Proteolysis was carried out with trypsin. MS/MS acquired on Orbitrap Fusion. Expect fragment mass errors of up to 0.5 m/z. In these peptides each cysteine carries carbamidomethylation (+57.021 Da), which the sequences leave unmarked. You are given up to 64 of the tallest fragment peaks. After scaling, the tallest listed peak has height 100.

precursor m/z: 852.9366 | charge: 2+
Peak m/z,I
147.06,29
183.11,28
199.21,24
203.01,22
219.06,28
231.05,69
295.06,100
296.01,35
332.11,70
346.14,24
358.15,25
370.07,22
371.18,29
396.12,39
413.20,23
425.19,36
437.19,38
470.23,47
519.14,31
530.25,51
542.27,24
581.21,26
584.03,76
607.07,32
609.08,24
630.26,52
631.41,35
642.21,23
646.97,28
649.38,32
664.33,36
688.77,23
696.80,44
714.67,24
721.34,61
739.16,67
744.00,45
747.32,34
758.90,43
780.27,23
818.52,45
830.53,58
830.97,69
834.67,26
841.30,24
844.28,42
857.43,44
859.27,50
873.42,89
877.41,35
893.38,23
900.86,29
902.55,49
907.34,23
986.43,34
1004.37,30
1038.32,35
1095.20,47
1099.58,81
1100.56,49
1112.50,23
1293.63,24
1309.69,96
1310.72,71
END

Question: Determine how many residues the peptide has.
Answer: Peptide length = 14 residues.

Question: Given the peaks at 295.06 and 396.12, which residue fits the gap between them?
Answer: Measured gap 101.06 versus residue mass 101.05: a match to threonine (T).

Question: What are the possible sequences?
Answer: M[+15.9949]M[+15.9949]TPILEQVNQQIK
Estimated confidence: near certain, 99%

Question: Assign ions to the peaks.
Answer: 147.06 -> y1, 630.26 -> y5, 857.43 -> y7, 986.43 -> y8, 1099.58 -> y9, 607.07 -> y10++, 1309.69 -> y11, 295.06 -> b2, 396.12 -> b3, 371.18 -> y3-NH3, 844.28 -> prec-H2O++, 1100.56 -> y9 M+1, 1310.72 -> y11 M+1

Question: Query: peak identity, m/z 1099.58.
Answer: The ion y9 accounts for m/z 1099.58: the last 9 residues (LEQVNQQIK), charge 1+.

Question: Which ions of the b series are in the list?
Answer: b2 and b3.